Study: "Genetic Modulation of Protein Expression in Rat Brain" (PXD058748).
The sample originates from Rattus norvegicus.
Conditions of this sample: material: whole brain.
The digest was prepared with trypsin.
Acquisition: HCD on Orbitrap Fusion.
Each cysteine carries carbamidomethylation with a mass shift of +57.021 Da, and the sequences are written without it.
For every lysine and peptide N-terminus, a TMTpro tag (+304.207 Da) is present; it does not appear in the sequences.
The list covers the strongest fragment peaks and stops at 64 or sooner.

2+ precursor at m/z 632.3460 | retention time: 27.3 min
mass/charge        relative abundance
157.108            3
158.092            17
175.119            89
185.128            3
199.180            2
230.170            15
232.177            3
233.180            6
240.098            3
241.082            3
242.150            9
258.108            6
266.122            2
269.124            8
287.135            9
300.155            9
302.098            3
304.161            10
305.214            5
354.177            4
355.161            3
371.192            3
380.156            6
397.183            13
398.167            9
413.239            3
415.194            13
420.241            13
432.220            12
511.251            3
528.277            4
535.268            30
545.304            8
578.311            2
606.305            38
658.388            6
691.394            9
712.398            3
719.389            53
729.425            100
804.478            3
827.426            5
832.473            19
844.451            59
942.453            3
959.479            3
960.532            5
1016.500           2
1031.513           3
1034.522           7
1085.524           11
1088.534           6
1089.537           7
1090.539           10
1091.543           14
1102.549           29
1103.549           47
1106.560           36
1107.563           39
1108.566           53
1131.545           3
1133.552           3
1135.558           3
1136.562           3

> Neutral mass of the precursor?
1262.677 Da, from (m/z − 1.00728) × 2.

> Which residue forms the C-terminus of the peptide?
R, that is, arginine.

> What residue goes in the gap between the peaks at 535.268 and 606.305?
They sit 71.037 apart, and that matches alanine (A) (residue mass 71.037).

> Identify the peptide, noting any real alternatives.
DDALIQER
Reliability: 0.99

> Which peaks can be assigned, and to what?
175.119 y1, 304.161 y2, 432.220 y3, 545.304 y4, 658.388 y5, 729.425 y6, 844.451 y7, 420.241 b1, 535.268 b2, 606.305 b3, 719.389 b4, 832.473 b5, 960.532 b6, 157.108 y1-H2O, 158.092 y1-NH3, 287.135 y2-NH3, 415.194 y3-NH3, 528.277 y4-NH3, 712.398 y6-NH3, 827.426 y7-NH3, 578.311 a3, 691.394 a4, 804.478 a5, 185.128 int. AL, 240.098 int. QE-H2O, 242.150 int. IQ, 258.108 int. QE, 300.155 int. DAL, 371.192 int. IQE, 413.239 int. DALI, 305.214 whole tag

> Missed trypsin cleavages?
No site was missed.

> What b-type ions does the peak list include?
b1, b2, b3, b4, b5 and b6.

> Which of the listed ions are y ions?
y1, y2, y3, y4, y5, y6 and y7.